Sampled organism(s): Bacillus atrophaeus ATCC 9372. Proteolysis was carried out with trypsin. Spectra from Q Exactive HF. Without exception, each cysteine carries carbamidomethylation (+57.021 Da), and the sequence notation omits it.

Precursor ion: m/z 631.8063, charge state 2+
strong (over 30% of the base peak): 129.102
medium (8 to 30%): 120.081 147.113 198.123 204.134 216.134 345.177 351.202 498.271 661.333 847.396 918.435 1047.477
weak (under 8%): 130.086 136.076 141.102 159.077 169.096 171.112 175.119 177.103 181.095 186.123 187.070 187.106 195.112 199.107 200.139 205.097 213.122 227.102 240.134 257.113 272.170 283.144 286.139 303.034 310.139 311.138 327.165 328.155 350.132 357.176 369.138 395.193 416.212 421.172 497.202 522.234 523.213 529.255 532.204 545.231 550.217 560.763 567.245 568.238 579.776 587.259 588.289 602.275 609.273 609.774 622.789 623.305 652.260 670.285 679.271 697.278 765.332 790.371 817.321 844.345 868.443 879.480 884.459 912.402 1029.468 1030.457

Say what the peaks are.
147.113 y1; 204.134 y2; 351.202 y3; 498.271 y4; 661.333 y5; 790.371 y6; 847.396 y7; 918.435 y8; 1047.477 y9; 588.289 y10++; 216.134 b2; 345.177 b3; 416.212 b4; 602.275 b6; 912.402 b8; 129.102 y1-H2O; 130.086 y1-NH3; 186.123 y2-H2O; 187.106 y2-NH3; 1029.468 y9-H2O; 1030.457 y9-NH3; 579.776 y10-NH3++; 198.123 b2-H2O; 199.107 b2-NH3; 327.165 b3-H2O; 159.077 GE-CO internal; 177.103 FG-CO internal; 187.070 GE internal; 205.097 FG internal; 283.144 YF-CO internal; 311.138 YF internal; 350.132 GEY internal; 421.172 AGEY internal; 497.202 GEYF internal; 120.081 imm. F; 136.076 imm. Y

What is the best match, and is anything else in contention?
SKEAGEYFFGK
Match confidence: confident
Other candidates: nothing close

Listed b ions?
b2, b3, b4, b6 and b8.

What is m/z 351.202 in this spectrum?
m/z 351.202 is y3: the last 3 residues (FGK), charge 1+.